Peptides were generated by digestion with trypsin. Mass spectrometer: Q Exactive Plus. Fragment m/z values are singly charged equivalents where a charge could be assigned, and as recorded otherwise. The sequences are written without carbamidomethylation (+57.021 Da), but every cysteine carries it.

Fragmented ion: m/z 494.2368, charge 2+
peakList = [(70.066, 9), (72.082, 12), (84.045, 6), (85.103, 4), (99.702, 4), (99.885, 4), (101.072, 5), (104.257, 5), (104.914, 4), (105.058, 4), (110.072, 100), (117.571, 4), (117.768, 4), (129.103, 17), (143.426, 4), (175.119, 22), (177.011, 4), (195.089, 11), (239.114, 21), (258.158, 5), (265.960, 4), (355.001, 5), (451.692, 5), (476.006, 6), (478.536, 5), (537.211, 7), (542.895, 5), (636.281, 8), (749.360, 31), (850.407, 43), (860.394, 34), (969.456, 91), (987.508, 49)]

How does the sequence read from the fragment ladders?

From precursor m/z 494.2368 and charge 2+, the neutral mass comes to 986.459 Da.

y series from the C-terminal end, starting value H2O + H+ (19.018):
y1 175.119: +156.101 = R
y(n) 537.211: +362.092 = a gap that this step does not resolve
y(n) 636.281: +99.070 = V
y(n) 749.360: +113.079 = L/I
y(n) 850.407: +101.047 = T
Difference between MH+ and the last y ion: 137.06 = H

Result: HTLV[gap 362.092]R, incomplete where a mass is shown. L stands for leucine or isoleucine, which have the same mass.

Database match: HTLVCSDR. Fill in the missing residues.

- C(cam)SD: calculated 362.090, observed 362.092
Calculated mass 986.460 Da; observed 986.459 Da.

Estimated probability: 99%
Fragment annotation: {"110.072": "immonium H", "850.407": "y7", "749.360": "y6", "175.119": "y1", "239.114": "b2", "72.082": "immonium V", "636.281": "y5", "537.211": "y4"}